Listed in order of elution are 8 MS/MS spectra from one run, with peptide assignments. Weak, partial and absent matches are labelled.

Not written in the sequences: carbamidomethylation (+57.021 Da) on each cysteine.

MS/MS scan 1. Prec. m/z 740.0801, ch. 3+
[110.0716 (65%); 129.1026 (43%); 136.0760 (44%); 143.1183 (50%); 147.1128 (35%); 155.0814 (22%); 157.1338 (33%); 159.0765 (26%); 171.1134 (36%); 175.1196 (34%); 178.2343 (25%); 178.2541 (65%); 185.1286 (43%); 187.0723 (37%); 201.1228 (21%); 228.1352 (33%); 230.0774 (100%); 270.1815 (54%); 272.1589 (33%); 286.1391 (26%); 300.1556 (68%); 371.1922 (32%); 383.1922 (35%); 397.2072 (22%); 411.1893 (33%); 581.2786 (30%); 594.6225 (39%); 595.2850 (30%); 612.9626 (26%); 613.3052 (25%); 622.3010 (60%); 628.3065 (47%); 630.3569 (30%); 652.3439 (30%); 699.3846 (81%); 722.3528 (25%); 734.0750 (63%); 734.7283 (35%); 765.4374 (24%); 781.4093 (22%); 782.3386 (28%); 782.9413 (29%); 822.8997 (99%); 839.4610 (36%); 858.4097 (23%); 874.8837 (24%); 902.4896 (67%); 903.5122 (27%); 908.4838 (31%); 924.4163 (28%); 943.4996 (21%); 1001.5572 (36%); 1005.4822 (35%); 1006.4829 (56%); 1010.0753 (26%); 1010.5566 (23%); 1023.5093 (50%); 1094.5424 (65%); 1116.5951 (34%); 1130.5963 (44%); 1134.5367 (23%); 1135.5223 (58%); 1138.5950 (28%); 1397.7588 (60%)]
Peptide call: QADILIAAVGKPELITGDMIK with a sodium ion in place of a proton (+21.982 Da); the site is not settled
Chance of being right: 25%
Alternative assignments: VVNQHLDWQQVLARKDLR [10%]
Different peptides fit this precursor.
Peak identities under the best match:
[110.0716 (65%) none; 129.1026 (43%) y1-H2O+; 136.0760 (44%) none; 143.1183 (50%) none; 147.1128 (35%) y1+; 155.0814 (22%) none; 157.1338 (33%) none; 159.0765 (26%) none; 171.1134 (36%) none; 175.1196 (34%) none; 178.2343 (25%) none; 178.2541 (65%) none; 185.1286 (43%) none; 187.0723 (37%) none; 201.1228 (21%) none; 228.1352 (33%) none; 230.0774 (100%) none; 270.1815 (54%) none; 272.1589 (33%) none; 286.1391 (26%) none; 300.1556 (68%) none; 371.1922 (32%) none; 383.1922 (35%) none; 397.2072 (22%) none; 411.1893 (33%) b4-NH3+; 581.2786 (30%) none; 594.6225 (39%) none; 595.2850 (30%) none; 612.9626 (26%) none; 613.3052 (25%) none; 622.3010 (60%) none; 628.3065 (47%) none; 630.3569 (30%) none; 652.3439 (30%) none; 699.3846 (81%) none; 722.3528 (25%) none; 734.0750 (63%) precursor-H2O+++; 734.7283 (35%) none; 765.4374 (24%) none; 781.4093 (22%) none; 782.3386 (28%) none; 782.9413 (29%) none; 822.8997 (99%) none; 839.4610 (36%) y16++; 858.4097 (23%) none; 874.8837 (24%) none; 902.4896 (67%) none; 903.5122 (27%) none; 908.4838 (31%) none; 924.4163 (28%) none; 943.4996 (21%) none; 1001.5572 (36%) y19-NH3++; 1005.4822 (35%) none; 1006.4829 (56%) none; 1010.0753 (26%) y19++; 1010.5566 (23%) none; 1023.5093 (50%) y9-H2O+; 1094.5424 (65%) none; 1116.5951 (34%) none; 1130.5963 (44%) none; 1134.5367 (23%) none; 1135.5223 (58%) none; 1138.5950 (28%) y10+; 1397.7588 (60%) none]

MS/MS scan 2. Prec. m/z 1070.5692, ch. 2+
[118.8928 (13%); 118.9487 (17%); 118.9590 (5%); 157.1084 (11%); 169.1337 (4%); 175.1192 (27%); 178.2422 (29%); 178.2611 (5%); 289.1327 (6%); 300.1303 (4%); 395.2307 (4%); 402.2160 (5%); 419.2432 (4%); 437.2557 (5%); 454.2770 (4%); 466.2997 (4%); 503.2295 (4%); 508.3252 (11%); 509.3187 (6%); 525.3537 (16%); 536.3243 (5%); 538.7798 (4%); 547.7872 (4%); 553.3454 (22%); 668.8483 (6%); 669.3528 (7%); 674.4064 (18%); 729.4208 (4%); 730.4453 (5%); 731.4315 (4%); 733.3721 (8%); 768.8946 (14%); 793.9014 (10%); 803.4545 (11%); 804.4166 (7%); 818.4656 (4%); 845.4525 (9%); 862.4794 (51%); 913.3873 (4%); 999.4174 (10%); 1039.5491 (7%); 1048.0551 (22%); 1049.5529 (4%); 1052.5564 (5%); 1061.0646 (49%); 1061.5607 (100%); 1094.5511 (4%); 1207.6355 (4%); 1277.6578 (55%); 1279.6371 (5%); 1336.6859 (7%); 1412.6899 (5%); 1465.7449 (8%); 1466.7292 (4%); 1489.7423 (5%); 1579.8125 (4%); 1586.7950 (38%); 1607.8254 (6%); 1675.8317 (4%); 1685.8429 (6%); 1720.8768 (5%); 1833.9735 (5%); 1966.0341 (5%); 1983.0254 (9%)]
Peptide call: RPVTVPPDMTIEEAALLMR with an M+1 precursor
Chance of being right: 99%
Mods: none
Molecular formula: C93H159N25O28S2
Monoisotopic mass: 2138.1228 Da
Peak identities:
[118.8928 (13%) none; 118.9487 (17%) none; 118.9590 (5%) none; 157.1084 (11%) y1-H2O+; 169.1337 (4%) none; 175.1192 (27%) y1+; 178.2422 (29%) none; 178.2611 (5%) none; 289.1327 (6%) y2-NH3+; 300.1303 (4%) none; 395.2307 (4%) int. TVPP; 402.2160 (5%) y3-NH3+; 419.2432 (4%) y3+; 437.2557 (5%) b4-NH3+; 454.2770 (4%) b4+; 466.2997 (4%) none; 503.2295 (4%) none; 508.3252 (11%) none; 509.3187 (6%) none; 525.3537 (16%) a5+; 536.3243 (5%) b5-NH3+; 538.7798 (4%) b10-H2O++; 547.7872 (4%) b10++; 553.3454 (22%) b5+; 668.8483 (6%) b12++; 669.3528 (7%) b12++ isotope; 674.4064 (18%) y6+; 729.4208 (4%) none; 730.4453 (5%) none; 731.4315 (4%) none; 733.3721 (8%) b13++; 768.8946 (14%) b14++; 793.9014 (10%) y14++; 803.4545 (11%) y7+; 804.4166 (7%) b15++; 818.4656 (4%) none; 845.4525 (9%) b8-NH3+; 862.4794 (51%) b8+; 913.3873 (4%) none; 999.4174 (10%) none; 1039.5491 (7%) none; 1048.0551 (22%) none; 1049.5529 (4%) none; 1052.5564 (5%) none; 1061.0646 (49%) precursor-H2O++; 1061.5607 (100%) precursor-NH3++; 1094.5511 (4%) b10+; 1207.6355 (4%) b11+; 1277.6578 (55%) y11+; 1279.6371 (5%) none; 1336.6859 (7%) b12+; 1412.6899 (5%) none; 1465.7449 (8%) b13+; 1466.7292 (4%) none; 1489.7423 (5%) y13+; 1579.8125 (4%) a15+; 1586.7950 (38%) y14+; 1607.8254 (6%) b15+; 1675.8317 (4%) none; 1685.8429 (6%) y15+; 1720.8768 (5%) b16+; 1833.9735 (5%) b17+; 1966.0341 (5%) y18-NH3+; 1983.0254 (9%) y18+]

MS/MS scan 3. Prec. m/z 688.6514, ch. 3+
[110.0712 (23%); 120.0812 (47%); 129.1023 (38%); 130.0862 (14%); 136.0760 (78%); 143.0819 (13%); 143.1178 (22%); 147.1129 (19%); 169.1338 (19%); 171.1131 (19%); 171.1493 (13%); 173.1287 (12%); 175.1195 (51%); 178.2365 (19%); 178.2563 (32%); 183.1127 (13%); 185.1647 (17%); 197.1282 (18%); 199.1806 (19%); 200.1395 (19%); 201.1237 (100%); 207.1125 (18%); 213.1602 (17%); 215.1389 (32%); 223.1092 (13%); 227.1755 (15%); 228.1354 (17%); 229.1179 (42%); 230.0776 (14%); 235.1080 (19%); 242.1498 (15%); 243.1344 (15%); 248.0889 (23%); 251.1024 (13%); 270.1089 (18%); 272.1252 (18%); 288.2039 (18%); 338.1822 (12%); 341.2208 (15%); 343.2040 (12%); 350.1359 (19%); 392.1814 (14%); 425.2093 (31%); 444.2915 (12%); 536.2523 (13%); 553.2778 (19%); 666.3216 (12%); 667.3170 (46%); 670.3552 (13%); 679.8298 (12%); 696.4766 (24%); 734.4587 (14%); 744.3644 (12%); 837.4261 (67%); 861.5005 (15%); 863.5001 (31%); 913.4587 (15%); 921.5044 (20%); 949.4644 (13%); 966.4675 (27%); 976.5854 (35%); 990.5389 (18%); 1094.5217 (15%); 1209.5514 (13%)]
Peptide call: DLYSFDLDQEGLNQSYR with an M+1 precursor
Chance of being right: 99%
Mods: none
Molecular formula: C90H131N23O33
Monoisotopic mass: 2061.9280 Da
Peak identities:
[110.0712 (23%) none; 120.0812 (47%) immonium F; 129.1023 (38%) none; 130.0862 (14%) none; 136.0760 (78%) immonium Y; 143.0819 (13%) none; 143.1178 (22%) none; 147.1129 (19%) none; 169.1338 (19%) none; 171.1131 (19%) none; 171.1493 (13%) none; 173.1287 (12%) none; 175.1195 (51%) y1+; 178.2365 (19%) none; 178.2563 (32%) none; 183.1127 (13%) none; 185.1647 (17%) none; 197.1282 (18%) none; 199.1806 (19%) none; 200.1395 (19%) none; 201.1237 (100%) a2+; 207.1125 (18%) none; 213.1602 (17%) none; 215.1389 (32%) none; 223.1092 (13%) none; 227.1755 (15%) none; 228.1354 (17%) none; 229.1179 (42%) b2+; 230.0776 (14%) none; 235.1080 (19%) none; 242.1498 (15%) none; 243.1344 (15%) none; 248.0889 (23%) none; 251.1024 (13%) none; 270.1089 (18%) none; 272.1252 (18%) none; 288.2039 (18%) none; 338.1822 (12%) y2+; 341.2208 (15%) none; 343.2040 (12%) none; 350.1359 (19%) int. SFD; 392.1814 (14%) b3+; 425.2093 (31%) y3+; 444.2915 (12%) none; 536.2523 (13%) y4-NH3+; 553.2778 (19%) y4+; 666.3216 (12%) none; 667.3170 (46%) y5+; 670.3552 (13%) none; 679.8298 (12%) none; 696.4766 (24%) none; 734.4587 (14%) none; 744.3644 (12%) none; 837.4261 (67%) y7+; 861.5005 (15%) none; 863.5001 (31%) none; 913.4587 (15%) none; 921.5044 (20%) none; 949.4644 (13%) none; 966.4675 (27%) y8+; 976.5854 (35%) none; 990.5389 (18%) none; 1094.5217 (15%) y9+; 1209.5514 (13%) y10+]

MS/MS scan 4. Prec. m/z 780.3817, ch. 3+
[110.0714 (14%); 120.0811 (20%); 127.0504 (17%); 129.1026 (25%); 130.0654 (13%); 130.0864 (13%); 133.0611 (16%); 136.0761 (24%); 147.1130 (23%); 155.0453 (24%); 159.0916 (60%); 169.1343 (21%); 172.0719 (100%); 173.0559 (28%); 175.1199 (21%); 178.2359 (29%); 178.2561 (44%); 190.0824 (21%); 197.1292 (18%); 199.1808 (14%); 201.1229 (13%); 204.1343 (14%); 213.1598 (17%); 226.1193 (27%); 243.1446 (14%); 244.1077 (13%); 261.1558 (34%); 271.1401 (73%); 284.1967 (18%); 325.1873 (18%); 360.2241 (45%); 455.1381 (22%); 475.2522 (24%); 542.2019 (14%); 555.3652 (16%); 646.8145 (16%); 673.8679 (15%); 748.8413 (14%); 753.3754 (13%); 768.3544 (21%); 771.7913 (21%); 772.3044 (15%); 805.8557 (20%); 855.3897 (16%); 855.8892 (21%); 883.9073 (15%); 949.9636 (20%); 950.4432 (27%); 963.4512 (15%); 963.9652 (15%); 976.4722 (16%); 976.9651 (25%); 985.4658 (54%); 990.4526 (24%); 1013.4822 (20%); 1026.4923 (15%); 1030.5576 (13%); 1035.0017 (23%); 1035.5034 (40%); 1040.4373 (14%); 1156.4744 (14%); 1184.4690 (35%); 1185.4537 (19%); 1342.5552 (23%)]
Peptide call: GNVVAGTVVQITDNEVMVDVGGK and a potassium ion in place of a proton (+37.956 Da), position not fixed by the fragments
Chance of being right: 40%
Peak identities:
[110.0714 (14%) none; 120.0811 (20%) none; 127.0504 (17%) none; 129.1026 (25%) y1-H2O+; 130.0654 (13%) none; 130.0864 (13%) y1-NH3+; 133.0611 (16%) none; 136.0761 (24%) none; 147.1130 (23%) y1+; 155.0453 (24%) b2-NH3+; 159.0916 (60%) none; 169.1343 (21%) none; 172.0719 (100%) b2+; 173.0559 (28%) none; 175.1199 (21%) none; 178.2359 (29%) none; 178.2561 (44%) none; 190.0824 (21%) none; 197.1292 (18%) none; 199.1808 (14%) none; 201.1229 (13%) none; 204.1343 (14%) y2+; 213.1598 (17%) none; 226.1193 (27%) none; 243.1446 (14%) a3+; 244.1077 (13%) none; 261.1558 (34%) y3+; 271.1401 (73%) b3+; 284.1967 (18%) none; 325.1873 (18%) none; 360.2241 (45%) y4+; 455.1381 (22%) none; 475.2522 (24%) y5+; 542.2019 (14%) none; 555.3652 (16%) none; 646.8145 (16%) none; 673.8679 (15%) none; 748.8413 (14%) none; 753.3754 (13%) none; 768.3544 (21%) none; 771.7913 (21%) none; 772.3044 (15%) none; 805.8557 (20%) none; 855.3897 (16%) none; 855.8892 (21%) none; 883.9073 (15%) none; 949.9636 (20%) none; 950.4432 (27%) none; 963.4512 (15%) none; 963.9652 (15%) none; 976.4722 (16%) y19-H2O++; 976.9651 (25%) y19-H2O++ isotope; 985.4658 (54%) y19++; 990.4526 (24%) none; 1013.4822 (20%) none; 1026.4923 (15%) y20-NH3++; 1030.5576 (13%) none; 1035.0017 (23%) y20++; 1035.5034 (40%) y20++ isotope; 1040.4373 (14%) none; 1156.4744 (14%) none; 1184.4690 (35%) none; 1185.4537 (19%) none; 1342.5552 (23%) none]

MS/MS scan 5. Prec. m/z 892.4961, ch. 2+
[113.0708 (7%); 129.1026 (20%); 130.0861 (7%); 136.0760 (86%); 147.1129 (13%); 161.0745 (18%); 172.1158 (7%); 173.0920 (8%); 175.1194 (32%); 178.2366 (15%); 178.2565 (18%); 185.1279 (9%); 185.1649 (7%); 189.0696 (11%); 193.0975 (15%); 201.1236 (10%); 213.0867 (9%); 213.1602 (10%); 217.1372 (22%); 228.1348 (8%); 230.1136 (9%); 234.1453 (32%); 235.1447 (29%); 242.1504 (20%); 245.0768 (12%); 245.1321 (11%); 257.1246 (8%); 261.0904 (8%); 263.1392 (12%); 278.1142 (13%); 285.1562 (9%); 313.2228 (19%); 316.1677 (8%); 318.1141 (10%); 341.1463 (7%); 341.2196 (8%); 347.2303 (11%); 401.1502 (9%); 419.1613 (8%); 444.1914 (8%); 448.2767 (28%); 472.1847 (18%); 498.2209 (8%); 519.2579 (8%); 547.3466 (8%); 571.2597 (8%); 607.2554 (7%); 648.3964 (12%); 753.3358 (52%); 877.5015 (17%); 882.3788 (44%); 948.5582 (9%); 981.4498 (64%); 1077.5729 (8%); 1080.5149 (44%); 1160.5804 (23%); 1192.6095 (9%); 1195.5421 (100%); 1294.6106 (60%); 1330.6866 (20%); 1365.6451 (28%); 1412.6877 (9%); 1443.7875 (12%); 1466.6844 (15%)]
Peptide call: LAGVLGISQDQLVN(+0.98)DLK
Chance of being right: 35%
Alternative assignments: LAGVLGISQ(+0.98)DQLVNDLK [15%]; LAGVLGISQDQ(+0.98)LVNDLK [15%]
The site of the modification is ambiguous.
Peak identities under the best match:
[113.0708 (7%) none; 129.1026 (20%) y1-H2O+; 130.0861 (7%) y1-NH3+; 136.0760 (86%) none; 147.1129 (13%) y1+; 161.0745 (18%) none; 172.1158 (7%) none; 173.0920 (8%) none; 175.1194 (32%) none; 178.2366 (15%) none; 178.2565 (18%) none; 185.1279 (9%) b2+; 185.1649 (7%) none; 189.0696 (11%) none; 193.0975 (15%) none; 201.1236 (10%) none; 213.0867 (9%) none; 213.1602 (10%) none; 217.1372 (22%) none; 228.1348 (8%) none; 230.1136 (9%) none; 234.1453 (32%) none; 235.1447 (29%) none; 242.1504 (20%) b3+; 245.0768 (12%) none; 245.1321 (11%) none; 257.1246 (8%) none; 261.0904 (8%) none; 263.1392 (12%) none; 278.1142 (13%) none; 285.1562 (9%) none; 313.2228 (19%) a4+; 316.1677 (8%) none; 318.1141 (10%) none; 341.1463 (7%) none; 341.2196 (8%) b4+; 347.2303 (11%) none; 401.1502 (9%) none; 419.1613 (8%) none; 444.1914 (8%) none; 448.2767 (28%) none; 472.1847 (18%) none; 498.2209 (8%) none; 519.2579 (8%) none; 547.3466 (8%) none; 571.2597 (8%) none; 607.2554 (7%) none; 648.3964 (12%) none; 753.3358 (52%) none; 877.5015 (17%) none; 882.3788 (44%) none; 948.5582 (9%) none; 981.4498 (64%) none; 1077.5729 (8%) none; 1080.5149 (44%) none; 1160.5804 (23%) y10+; 1192.6095 (9%) none; 1195.5421 (100%) none; 1294.6106 (60%) none; 1330.6866 (20%) y12+; 1365.6451 (28%) none; 1412.6877 (9%) none; 1443.7875 (12%) none; 1466.6844 (15%) none]

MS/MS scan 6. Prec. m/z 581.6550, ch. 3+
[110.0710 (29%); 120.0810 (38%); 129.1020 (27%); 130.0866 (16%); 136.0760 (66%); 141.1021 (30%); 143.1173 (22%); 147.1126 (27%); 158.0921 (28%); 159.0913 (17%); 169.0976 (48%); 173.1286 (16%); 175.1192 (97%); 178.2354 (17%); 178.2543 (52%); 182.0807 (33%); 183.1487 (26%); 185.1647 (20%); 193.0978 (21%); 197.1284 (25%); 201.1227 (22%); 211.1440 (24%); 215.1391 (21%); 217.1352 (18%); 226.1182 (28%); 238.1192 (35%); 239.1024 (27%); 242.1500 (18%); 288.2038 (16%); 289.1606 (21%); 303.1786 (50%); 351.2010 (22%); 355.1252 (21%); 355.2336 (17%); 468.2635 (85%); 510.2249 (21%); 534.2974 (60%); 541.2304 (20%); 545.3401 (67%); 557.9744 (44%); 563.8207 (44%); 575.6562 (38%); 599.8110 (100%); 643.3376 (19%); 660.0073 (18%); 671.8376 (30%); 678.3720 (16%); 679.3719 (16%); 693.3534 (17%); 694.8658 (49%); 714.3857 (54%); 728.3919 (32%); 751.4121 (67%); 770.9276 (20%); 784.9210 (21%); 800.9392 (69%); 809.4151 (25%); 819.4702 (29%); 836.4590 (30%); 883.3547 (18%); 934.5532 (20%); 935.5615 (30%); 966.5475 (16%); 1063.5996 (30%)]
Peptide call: AAVLALLAGPPADSGLIR plus a calcium ion in place of two protons (+37.947 Da), site not determined
Chance of being right: 40%
Peak identities:
[110.0710 (29%) none; 120.0810 (38%) none; 129.1020 (27%) none; 130.0866 (16%) none; 136.0760 (66%) none; 141.1021 (30%) none; 143.1173 (22%) none; 147.1126 (27%) none; 158.0921 (28%) y1-NH3+; 159.0913 (17%) none; 169.0976 (48%) none; 173.1286 (16%) none; 175.1192 (97%) y1+; 178.2354 (17%) none; 178.2543 (52%) none; 182.0807 (33%) none; 183.1487 (26%) none; 185.1647 (20%) none; 193.0978 (21%) none; 197.1284 (25%) none; 201.1227 (22%) none; 211.1440 (24%) none; 215.1391 (21%) none; 217.1352 (18%) none; 226.1182 (28%) int. AGP; 238.1192 (35%) none; 239.1024 (27%) none; 242.1500 (18%) b3+; 288.2038 (16%) y2+; 289.1606 (21%) none; 303.1786 (50%) none; 351.2010 (22%) none; 355.1252 (21%) none; 355.2336 (17%) b4+; 468.2635 (85%) none; 510.2249 (21%) none; 534.2974 (60%) y16+++; 541.2304 (20%) none; 545.3401 (67%) y5+; 557.9744 (44%) y17+++; 563.8207 (44%) none; 575.6562 (38%) precursor-H2O+++; 599.8110 (100%) none; 643.3376 (19%) none; 660.0073 (18%) none; 671.8376 (30%) none; 678.3720 (16%) none; 679.3719 (16%) none; 693.3534 (17%) none; 694.8658 (49%) y14++; 714.3857 (54%) none; 728.3919 (32%) none; 751.4121 (67%) y15++; 770.9276 (20%) none; 784.9210 (21%) none; 800.9392 (69%) y16++; 809.4151 (25%) none; 819.4702 (29%) none; 836.4590 (30%) y17++; 883.3547 (18%) none; 934.5532 (20%) none; 935.5615 (30%) none; 966.5475 (16%) none; 1063.5996 (30%) none]

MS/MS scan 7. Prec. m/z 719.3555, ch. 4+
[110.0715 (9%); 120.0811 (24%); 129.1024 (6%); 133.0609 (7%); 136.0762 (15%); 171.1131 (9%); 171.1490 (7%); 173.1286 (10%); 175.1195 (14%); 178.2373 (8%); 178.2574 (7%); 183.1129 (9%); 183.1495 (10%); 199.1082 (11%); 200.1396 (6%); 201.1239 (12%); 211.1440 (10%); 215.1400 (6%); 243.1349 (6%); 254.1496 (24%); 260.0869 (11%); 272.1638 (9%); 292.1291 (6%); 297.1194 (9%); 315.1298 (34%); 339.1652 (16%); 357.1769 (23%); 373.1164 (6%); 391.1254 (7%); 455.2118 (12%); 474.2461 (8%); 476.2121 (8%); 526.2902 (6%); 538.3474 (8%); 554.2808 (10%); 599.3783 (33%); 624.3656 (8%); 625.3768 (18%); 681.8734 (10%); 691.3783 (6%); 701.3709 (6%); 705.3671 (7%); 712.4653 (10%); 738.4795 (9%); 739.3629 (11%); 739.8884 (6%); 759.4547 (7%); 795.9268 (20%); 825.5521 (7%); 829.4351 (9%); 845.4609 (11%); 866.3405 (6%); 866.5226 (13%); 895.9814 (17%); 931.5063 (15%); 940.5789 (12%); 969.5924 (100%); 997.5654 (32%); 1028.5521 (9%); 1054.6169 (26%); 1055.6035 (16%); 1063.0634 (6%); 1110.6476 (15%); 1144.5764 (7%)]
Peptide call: SN(+0.98)GMPTYNFATVIDDHLMQISHIIR
Chance of being right: 90%
Mods: deamidation on N2
Molecular formula: C126H196N34O39S2
Monoisotopic mass: 2873.3840 Da
Precursor error: +3.1 ppm
Peak identities:
[110.0715 (9%) immonium H; 120.0811 (24%) immonium F; 129.1024 (6%) none; 133.0609 (7%) none; 136.0762 (15%) immonium Y; 171.1131 (9%) none; 171.1490 (7%) none; 173.1286 (10%) none; 175.1195 (14%) y1+; 178.2373 (8%) none; 178.2574 (7%) none; 183.1129 (9%) none; 183.1495 (10%) none; 199.1082 (11%) none; 200.1396 (6%) none; 201.1239 (12%) none; 211.1440 (10%) none; 215.1400 (6%) none; 243.1349 (6%) none; 254.1496 (24%) none; 260.0869 (11%) b3+; 272.1638 (9%) none; 292.1291 (6%) none; 297.1194 (9%) none; 315.1298 (34%) none; 339.1652 (16%) none; 357.1769 (23%) none; 373.1164 (6%) b4-H2O+; 391.1254 (7%) b4+; 455.2118 (12%) none; 474.2461 (8%) none; 476.2121 (8%) int. PTYN; 526.2902 (6%) none; 538.3474 (8%) y4+; 554.2808 (10%) none; 599.3783 (33%) none; 624.3656 (8%) y10++; 625.3768 (18%) y5+; 681.8734 (10%) y11++; 691.3783 (6%) none; 701.3709 (6%) none; 705.3671 (7%) none; 712.4653 (10%) none; 738.4795 (9%) none; 739.3629 (11%) none; 739.8884 (6%) none; 759.4547 (7%) none; 795.9268 (20%) y13++; 825.5521 (7%) none; 829.4351 (9%) none; 845.4609 (11%) y14++; 866.3405 (6%) b8+; 866.5226 (13%) y7+; 895.9814 (17%) y15++; 931.5063 (15%) y16++; 940.5789 (12%) none; 969.5924 (100%) none; 997.5654 (32%) y8+; 1028.5521 (9%) none; 1054.6169 (26%) none; 1055.6035 (16%) none; 1063.0634 (6%) none; 1110.6476 (15%) y9+; 1144.5764 (7%) none]

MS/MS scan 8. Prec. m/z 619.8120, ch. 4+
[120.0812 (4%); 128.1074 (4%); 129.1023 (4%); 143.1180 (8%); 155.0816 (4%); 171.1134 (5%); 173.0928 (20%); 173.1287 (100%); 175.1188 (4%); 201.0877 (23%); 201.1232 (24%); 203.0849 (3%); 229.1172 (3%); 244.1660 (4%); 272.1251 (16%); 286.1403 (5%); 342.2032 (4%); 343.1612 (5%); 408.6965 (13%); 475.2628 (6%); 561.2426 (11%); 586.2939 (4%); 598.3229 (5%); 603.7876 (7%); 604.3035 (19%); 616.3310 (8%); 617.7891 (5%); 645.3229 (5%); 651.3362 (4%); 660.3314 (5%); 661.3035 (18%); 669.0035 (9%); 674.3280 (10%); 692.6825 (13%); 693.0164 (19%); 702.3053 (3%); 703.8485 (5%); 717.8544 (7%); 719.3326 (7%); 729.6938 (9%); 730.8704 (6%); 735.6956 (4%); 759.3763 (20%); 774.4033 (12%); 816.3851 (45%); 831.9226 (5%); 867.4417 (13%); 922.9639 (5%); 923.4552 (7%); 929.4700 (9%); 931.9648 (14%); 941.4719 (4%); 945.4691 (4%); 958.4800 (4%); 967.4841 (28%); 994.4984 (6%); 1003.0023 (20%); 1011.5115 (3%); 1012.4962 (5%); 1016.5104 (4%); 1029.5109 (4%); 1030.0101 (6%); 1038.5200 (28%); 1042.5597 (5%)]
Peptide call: none found

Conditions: Species of origin: Moorella thermoacetica ATCC 39073. Sample details: strain: ATCC 39073. The peptides come from proteins digested with trypsin. Mass spectrometer: Orbitrap Fusion Lumos. Fragmentation method: HCD.